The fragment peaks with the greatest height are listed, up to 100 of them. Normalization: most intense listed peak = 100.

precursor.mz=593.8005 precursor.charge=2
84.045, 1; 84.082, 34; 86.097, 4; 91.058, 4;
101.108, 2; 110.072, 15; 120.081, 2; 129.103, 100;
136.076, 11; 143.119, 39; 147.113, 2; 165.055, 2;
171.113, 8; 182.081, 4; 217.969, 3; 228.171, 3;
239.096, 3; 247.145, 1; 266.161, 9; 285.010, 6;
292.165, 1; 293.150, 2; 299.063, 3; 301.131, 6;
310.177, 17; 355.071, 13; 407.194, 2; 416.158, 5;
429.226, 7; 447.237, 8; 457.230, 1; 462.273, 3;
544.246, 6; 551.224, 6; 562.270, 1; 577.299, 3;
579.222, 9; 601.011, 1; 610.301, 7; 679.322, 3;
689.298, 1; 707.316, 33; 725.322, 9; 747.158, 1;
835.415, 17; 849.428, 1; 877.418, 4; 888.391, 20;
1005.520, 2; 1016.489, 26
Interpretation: AVKYDYHKY - confident
PTMs: none
Monoisotopic mass: 1185.5819 Da
Bond coverage: 7 of 8
Protein match: Endoribonuclease Dicer (DICER1, Q9UPY3)
Precursor neutral mass: 1185.586 Da
Residues the ladder does not order: A1-V2
Interpreted peaks: 84.082 -> imm K-NH3 | 101.108 -> imm K | 110.072 -> imm H | 136.076 -> imm Y | 143.119 -> a2 | 171.113 -> b2 | 182.081 -> y1 | 228.171 -> internal VK | 266.161 -> internal HK | 292.165 -> y2-H2O | 293.150 -> y2-NH3 | 301.131 -> internal YH | 310.177 -> y2 | 407.194 -> internal KYD | 416.158 -> internal DYH | 429.226 -> y3-H2O | 447.237 -> y3 | 462.273 -> b4 | 577.299 -> b5 | 579.222 -> internal YDYH | 610.301 -> y4 | 707.316 -> y5-H2O | 725.322 -> y5 | 849.428 -> a7 | 877.418 -> b7 | 888.391 -> y6 | 1005.520 -> b8 | 1016.489 -> y7

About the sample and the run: The material is from Homo sapiens. The sample: extract: MHC class I immunoprecipitated peptides. Note that the peptides were measured with no protease digestion. Source instrument: orbitrap.